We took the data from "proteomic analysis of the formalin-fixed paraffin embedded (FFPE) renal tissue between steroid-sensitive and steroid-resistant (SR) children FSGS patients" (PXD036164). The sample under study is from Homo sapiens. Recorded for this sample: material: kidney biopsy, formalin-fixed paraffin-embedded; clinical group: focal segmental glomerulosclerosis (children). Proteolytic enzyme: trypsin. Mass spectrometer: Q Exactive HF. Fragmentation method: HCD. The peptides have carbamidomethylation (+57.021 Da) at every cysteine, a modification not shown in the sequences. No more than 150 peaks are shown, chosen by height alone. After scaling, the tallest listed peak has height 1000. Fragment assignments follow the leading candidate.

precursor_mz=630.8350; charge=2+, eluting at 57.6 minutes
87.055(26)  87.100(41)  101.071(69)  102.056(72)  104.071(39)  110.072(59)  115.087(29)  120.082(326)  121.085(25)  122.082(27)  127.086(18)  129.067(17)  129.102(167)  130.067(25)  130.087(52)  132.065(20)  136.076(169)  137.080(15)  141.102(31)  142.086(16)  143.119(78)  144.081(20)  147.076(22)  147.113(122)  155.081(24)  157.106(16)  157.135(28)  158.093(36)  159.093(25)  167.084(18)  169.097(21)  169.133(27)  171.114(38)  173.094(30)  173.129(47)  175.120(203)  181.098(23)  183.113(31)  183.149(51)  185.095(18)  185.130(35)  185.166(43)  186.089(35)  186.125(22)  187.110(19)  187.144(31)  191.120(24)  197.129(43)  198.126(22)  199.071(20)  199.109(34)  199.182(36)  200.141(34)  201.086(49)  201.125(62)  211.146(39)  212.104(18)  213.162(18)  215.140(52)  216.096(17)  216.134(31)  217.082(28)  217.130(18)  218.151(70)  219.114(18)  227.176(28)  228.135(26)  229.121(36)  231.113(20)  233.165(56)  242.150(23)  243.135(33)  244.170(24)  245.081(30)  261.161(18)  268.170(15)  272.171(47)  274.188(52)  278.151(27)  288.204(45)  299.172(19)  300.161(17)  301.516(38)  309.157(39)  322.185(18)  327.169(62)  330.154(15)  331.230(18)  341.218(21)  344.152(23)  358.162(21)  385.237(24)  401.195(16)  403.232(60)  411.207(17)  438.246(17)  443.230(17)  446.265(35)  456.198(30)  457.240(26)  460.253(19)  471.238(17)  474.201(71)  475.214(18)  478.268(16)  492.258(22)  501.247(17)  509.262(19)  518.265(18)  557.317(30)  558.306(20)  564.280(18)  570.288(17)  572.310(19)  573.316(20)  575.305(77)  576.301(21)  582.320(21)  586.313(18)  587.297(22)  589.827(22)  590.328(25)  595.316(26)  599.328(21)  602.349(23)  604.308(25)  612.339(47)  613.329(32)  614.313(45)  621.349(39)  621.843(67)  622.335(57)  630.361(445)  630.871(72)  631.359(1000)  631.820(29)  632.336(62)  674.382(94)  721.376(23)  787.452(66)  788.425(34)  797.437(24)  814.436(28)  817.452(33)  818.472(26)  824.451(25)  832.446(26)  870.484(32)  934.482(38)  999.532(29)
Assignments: y1 +K 147.113, y2 +A 218.151, y3 +I 331.230, y4 +D 446.265, y5 +E 575.305, y6 +V 674.382, y7 +L 787.452, y8 +M(+15.99) 934.482, b1 +(+27.99)-L 142.086, b2 +G 199.109, b3 +Q 327.169, b4 +M(+15.99) 474.201, b5 +L 587.297, y1-H2O 129.102, y1-NH3 130.087, y2-H2O 200.141, y2-NH3 201.125, b2-H2O 181.098, b3-H2O 309.157, b4-H2O 456.198, a2 171.114, a3 299.172, internal EDI 358.162, Q immonium 101.071, E immonium 102.056
Best hit: (+27.99)-LGQM(+15.99)LVEDIAK [85%]; else something else [15%]
PTMs: formylation on the N-terminus and oxidation on M4
Formula: C54H93N13O19S
Precursor mass error: +9.8 ppm
Share of listed intensity explained: 19%
Bonds covered: 10 of 10
Protein: Glutathione hydrolase 5 proenzyme (GGT5, P36269)
Location: 240-250
Protein's organism: Homo sapiens